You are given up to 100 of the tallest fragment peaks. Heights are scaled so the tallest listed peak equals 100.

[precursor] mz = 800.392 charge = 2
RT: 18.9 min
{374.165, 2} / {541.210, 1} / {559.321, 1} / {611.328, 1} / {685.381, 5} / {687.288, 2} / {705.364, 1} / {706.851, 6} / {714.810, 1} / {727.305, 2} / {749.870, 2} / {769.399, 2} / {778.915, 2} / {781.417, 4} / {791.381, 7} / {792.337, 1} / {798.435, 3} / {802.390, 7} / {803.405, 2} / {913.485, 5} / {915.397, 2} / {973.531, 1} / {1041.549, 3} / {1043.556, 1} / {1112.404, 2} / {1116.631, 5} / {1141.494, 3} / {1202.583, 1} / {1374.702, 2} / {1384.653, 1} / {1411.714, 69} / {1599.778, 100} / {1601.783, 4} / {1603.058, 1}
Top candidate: TSPSGEQIDPELQAK (strong, 90%)
PTMs: none; Molecular formula: C67H110N18O27; Explained intensity: 51%; Backbone bonds with an ion: 5 of 14; Protein match: Uncharacterized protein (PDIGIT_LOCUS14727, A0A9W4UT20); Order not shown by the fragments: S2-E6, I8-D9, P10-E11, L12-K15
Peak identities: 685.381 is y6 | 687.288 is b7 | 749.870 is y14²⁺ | 791.381 is precursor-H2O²⁺ | 913.485 is y8 | 915.397 is b9 | 1041.549 is y9 | 1141.494 is b11 | 1599.778 is precursor

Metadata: The specimen is from Periconia digitata. Sample details: strain: Y3 (CNCM I-4278); material: mycelium. Cleaved with trypsin. Mass spectrometer: timsTOF Pro.